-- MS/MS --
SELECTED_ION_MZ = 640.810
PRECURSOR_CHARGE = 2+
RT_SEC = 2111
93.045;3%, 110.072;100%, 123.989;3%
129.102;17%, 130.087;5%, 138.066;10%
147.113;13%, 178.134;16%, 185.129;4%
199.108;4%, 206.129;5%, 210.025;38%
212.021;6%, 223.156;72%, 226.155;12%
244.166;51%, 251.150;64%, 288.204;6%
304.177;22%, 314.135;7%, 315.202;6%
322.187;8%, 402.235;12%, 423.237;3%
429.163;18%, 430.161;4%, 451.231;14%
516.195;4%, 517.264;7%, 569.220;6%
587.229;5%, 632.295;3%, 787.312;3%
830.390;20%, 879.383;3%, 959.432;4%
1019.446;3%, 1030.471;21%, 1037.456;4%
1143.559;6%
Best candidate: HLAEPTDDSAPK, probability 99%
PTMs: none | Formula: C54H85N15O21 | Theoretical neutral mass: 1279.6044 Da | Matched intensity: 84% | Bond coverage: 10 of 11 | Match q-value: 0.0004 | Protein: ATP synthase subunit b-delta (atpFH, A0R203) | Protein positions: 222-233 | Organism: Mycolicibacterium smegmatis | Measured neutral mass: 1279.605 Da
Ions assigned:
147.113,y1
244.166,y2
315.202,y3
402.235,y4
517.264,y5
632.295,y6
830.390,y8
959.432,y9
1030.471,y10
1143.559,y11
251.150,b2
322.187,b3
451.231,b4
879.383,b8
1037.456,b10
129.102,y1-H2O
130.087,y1-NH3
226.155,y2-H2O
304.177,b3-H2O
1019.446,b10-H2O
223.156,a2
423.237,a4
185.129,internal LA
199.108,internal PT
314.135,internal PTD
429.163,internal PTDD
516.195,internal PTDDS
587.229,internal PTDDSA
110.072,H immonium

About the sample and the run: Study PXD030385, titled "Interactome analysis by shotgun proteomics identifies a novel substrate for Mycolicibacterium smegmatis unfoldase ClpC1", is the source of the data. The biological material was derived from Mycolicibacterium smegmatis MC2 155. Sample conditions: strain: MC2155; treatment: anti-FLAG co-immunoprecipitation. The proteins had been digested by trypsin. Mass spectrometer used: Q Exactive.